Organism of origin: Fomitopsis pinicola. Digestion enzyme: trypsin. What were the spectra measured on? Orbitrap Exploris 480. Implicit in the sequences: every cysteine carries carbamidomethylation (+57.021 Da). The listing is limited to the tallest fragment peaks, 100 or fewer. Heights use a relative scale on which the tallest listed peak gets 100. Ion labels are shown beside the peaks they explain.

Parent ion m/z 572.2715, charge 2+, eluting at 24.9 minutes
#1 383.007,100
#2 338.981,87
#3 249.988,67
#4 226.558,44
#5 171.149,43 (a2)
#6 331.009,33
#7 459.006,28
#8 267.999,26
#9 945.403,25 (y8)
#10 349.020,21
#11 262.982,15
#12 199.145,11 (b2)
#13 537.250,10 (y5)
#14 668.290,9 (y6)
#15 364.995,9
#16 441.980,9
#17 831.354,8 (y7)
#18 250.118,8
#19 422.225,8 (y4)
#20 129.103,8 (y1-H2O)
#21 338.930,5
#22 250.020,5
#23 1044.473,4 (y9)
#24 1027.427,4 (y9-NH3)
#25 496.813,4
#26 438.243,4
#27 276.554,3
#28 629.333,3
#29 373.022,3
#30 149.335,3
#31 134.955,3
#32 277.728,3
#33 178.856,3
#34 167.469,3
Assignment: VVNYMDTSSK
Conf.: 99%
Modified residues: none
Molecular formula: C48H78N12O18S
Precursor mass error: +0.6 ppm
Backbone bonds with an ion: 6 of 9
Residues the ladder does not order: T7-K10